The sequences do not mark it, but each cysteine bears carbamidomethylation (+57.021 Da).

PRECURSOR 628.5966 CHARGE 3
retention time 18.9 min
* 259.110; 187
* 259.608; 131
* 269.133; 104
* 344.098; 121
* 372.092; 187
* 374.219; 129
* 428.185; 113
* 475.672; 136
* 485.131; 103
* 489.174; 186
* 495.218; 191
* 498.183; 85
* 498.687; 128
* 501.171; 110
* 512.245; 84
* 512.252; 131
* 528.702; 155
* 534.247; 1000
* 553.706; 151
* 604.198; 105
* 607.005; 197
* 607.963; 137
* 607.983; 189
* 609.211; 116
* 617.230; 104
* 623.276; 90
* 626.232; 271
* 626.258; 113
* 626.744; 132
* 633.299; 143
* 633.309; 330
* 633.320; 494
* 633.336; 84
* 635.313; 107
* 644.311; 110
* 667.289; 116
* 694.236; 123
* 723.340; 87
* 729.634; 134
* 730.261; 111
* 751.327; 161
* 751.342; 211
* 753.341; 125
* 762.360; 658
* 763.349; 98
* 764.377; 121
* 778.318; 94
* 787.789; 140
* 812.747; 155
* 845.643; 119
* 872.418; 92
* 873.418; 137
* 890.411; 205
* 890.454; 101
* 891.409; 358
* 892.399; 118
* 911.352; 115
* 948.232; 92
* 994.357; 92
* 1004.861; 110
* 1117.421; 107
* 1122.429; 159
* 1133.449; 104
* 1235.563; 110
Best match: DEHLQQY(+79.97)QEVCAQR - 0.99
Intensity explained: 39%
Bond coverage: 8 of 13
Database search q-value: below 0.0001
Protein's organism: Homo sapiens
Neutral mass: 1882.768 Da
Residues whose order the peaks leave open: D1-L4, A12-R14
Fragment ions: 259.110 -> y4-NH3++, 374.219 -> y3+, 489.174 -> b7-NH3++, 495.218 -> b4+, 534.247 -> y4+, 617.230 -> b9-H2O++, 623.276 -> b5+, 626.232 -> b9++, 633.309 -> y5+, 723.340 -> a6+, 751.342 -> b6+, 762.360 -> y6+, 872.418 -> y7-H2O+, 890.411 -> y7+, 994.357 -> b7+, 1122.429 -> b8+, 1133.449 -> y8+

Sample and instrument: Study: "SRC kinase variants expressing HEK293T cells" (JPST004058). Species: Homo sapiens. The proteins underwent trypsin digestion.